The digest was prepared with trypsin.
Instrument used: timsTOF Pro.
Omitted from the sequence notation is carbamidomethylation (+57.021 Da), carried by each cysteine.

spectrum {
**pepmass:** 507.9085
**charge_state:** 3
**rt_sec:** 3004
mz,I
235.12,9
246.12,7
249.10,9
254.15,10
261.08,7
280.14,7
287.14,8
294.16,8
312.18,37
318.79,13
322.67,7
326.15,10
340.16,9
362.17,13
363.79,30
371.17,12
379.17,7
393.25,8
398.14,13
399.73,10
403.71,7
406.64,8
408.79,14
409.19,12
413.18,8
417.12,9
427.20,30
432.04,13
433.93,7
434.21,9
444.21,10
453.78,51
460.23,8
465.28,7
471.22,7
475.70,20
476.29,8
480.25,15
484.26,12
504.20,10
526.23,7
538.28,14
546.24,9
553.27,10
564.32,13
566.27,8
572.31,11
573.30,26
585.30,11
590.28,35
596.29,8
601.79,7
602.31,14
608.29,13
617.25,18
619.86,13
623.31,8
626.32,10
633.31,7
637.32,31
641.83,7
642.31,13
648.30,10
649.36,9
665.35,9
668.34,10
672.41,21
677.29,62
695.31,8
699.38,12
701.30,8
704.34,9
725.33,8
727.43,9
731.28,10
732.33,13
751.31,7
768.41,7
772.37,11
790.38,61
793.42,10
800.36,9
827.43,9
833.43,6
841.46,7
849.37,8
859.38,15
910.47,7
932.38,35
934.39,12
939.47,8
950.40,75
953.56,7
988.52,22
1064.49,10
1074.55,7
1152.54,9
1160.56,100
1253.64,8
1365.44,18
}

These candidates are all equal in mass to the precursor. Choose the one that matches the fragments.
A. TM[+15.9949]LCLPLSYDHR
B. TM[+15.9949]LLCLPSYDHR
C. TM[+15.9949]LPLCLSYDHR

Answer: C
How many b and y ions match? 9 for A, 7 for B and 12 for C.

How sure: 99%
Peak assignments:
312.18: y(2)
362.17: b(3)
371.17: int(PLC)
409.19: y(3)-H2O
427.20: y(3)
475.70: y(7) 2+
484.26: int(LPLC)
572.31: b(5)
590.28: y(4)
637.32: y(10) 2+
668.34: b(6)-CH4SO
677.29: y(5)
704.34: a(6)
732.33: b(6)
772.37: y(6)-H2O
790.38: y(6)
827.43: b(7)-H2O
932.38: y(7)-H2O
950.40: y(7)
1160.56: y(9)